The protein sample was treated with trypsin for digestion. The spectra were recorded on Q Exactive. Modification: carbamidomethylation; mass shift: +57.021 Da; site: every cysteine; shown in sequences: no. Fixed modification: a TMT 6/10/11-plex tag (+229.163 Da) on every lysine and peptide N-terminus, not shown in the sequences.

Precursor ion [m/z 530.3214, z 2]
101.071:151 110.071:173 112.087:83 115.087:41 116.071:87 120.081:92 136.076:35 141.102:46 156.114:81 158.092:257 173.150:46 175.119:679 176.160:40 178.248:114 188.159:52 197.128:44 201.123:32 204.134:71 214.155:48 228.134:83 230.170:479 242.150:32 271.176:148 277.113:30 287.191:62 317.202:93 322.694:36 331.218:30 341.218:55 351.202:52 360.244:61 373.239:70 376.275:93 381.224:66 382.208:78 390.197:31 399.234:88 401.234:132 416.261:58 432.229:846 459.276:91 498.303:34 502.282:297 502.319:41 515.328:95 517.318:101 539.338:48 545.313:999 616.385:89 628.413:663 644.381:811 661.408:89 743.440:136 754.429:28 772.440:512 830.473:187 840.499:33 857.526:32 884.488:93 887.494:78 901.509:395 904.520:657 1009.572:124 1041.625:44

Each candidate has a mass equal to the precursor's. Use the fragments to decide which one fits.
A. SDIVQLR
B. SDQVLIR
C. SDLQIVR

Answer A: SDIVQLR.

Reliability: 0.99
Assigned peaks:
mz,ion
101.071,imm(Q)
112.087,imm(R-NH3)
158.092,y(1)-NH3
175.119,y(1)
214.155,internal QL-CO
228.134,internal VQ
230.170,cleaved tag
242.150,internal QL
271.176,y(2)-NH3
317.202,b(1)
341.218,internal IVQ
399.234,y(3)-NH3
416.261,y(3)
432.229,b(2)
498.303,y(4)-NH3
515.328,y(4)
517.318,a(3)
545.313,b(3)
616.385,a(4)
628.413,y(5)
644.381,b(4)
743.440,y(6)
754.429,b(5)-H2O
772.440,b(5)